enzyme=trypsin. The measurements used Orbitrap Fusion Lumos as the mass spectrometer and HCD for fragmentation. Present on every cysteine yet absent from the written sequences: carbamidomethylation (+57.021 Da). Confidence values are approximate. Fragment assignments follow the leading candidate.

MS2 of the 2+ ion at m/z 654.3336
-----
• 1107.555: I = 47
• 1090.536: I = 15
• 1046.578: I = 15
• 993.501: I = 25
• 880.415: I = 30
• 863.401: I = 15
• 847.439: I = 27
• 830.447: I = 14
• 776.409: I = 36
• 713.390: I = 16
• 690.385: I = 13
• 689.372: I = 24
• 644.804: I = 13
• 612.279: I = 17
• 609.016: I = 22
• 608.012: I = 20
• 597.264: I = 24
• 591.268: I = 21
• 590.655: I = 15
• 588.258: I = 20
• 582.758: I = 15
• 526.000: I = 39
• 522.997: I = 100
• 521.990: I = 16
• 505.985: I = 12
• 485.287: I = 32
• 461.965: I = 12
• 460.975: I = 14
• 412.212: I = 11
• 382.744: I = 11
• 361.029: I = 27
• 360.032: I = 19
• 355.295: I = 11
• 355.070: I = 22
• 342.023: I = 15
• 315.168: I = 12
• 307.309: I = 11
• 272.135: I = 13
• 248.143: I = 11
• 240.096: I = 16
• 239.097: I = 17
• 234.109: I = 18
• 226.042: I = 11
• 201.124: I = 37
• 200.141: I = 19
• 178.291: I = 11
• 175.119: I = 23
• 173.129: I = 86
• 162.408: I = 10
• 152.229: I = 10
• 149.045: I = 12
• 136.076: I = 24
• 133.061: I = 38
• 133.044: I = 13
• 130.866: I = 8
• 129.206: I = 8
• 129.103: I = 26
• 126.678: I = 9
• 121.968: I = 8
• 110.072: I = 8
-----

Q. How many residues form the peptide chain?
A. It contains 11 residues.

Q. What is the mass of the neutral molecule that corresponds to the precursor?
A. Taking the proton mass 1.00728 off the m/z and then multiplying by 2 gives 1306.653 Da.

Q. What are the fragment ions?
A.
133.06  y(1)
136.08  imm(Y)
173.13  a(2)
201.12  b(2)
234.11  y(2)
315.17  b(3)
713.39  b(6)
863.40  y(7)-NH3
880.42  y(7)
993.50  y(8)
1107.56  y(9)

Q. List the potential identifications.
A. SLNIERPTYTN (0.99)

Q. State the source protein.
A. Tubulin alpha-6 chain (TUBA6, P29511), residues 216 to 226; number of other genes with the same peptide: 2.

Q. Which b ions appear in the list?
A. b2, b3 and b6.

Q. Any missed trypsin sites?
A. Missed sites: 0.